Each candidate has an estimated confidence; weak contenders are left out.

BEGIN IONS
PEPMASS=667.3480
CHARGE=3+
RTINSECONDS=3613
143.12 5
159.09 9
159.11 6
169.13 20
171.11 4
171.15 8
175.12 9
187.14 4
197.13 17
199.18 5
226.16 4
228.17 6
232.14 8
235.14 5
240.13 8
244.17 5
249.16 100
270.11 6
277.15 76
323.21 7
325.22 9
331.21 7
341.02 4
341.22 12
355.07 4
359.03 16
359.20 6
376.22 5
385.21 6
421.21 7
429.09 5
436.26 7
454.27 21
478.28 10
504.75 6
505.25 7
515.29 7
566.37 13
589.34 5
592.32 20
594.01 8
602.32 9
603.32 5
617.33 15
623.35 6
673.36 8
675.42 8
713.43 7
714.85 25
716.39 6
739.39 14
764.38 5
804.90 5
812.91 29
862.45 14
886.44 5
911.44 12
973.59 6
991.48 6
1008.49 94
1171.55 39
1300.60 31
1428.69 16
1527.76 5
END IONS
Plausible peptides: {"LYVPVKEYPD[Carbamidomethyl]FNFVGR": "probable"}
Molecular formula: C96H138N22O25
Theoretical neutral mass: 1999.0203 Da
Precursor mass error: +0.9 ppm
Intensity explained: 73%
Bond coverage: 14 of 15
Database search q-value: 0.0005
Protein match: KH domain-containing RNA-binding protein QKI (QKI, Q96PU8)
Position in protein: 86-101
Stretches of unproven order: L1-Y2
Fragment assignments: 169.13 is int VP-CO, 175.12 is y(1)+, 197.13 is int VP, 228.17 is int VK, 232.14 is y(2)+, 249.16 is a(2)+, 270.11 is int PD[Carbamidomethyl], 277.15 is b(2)+, 325.22 is int PVK, 331.21 is y(3)+, 376.22 is b(3)+, 421.21 is int KEY, 454.27 is int PVKE, 478.28 is y(4)+, 504.75 is y(8)++, 505.25 is y(8)++ iso1, 592.32 is y(5)+, 617.33 is int PVKEY, 714.85 is y(11)++, 739.39 is y(6)+, 764.38 is y(12)++, 812.91 is y(13)++, 862.45 is y(14)++, 911.44 is y(7)+, 1008.49 is y(8)+, 1171.55 is y(9)+, 1300.60 is y(10)+, 1428.69 is y(11)+, 1527.76 is y(12)+

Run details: Sample source (organism): Homo sapiens. Experimental condition: strain: THP-1; material: nuclear lysate; treatment: anti-QKI5 immunoprecipitation. Enzymatic digestion was performed using trypsin. The instrument was Q Exactive, and the fragmentation method was HCD.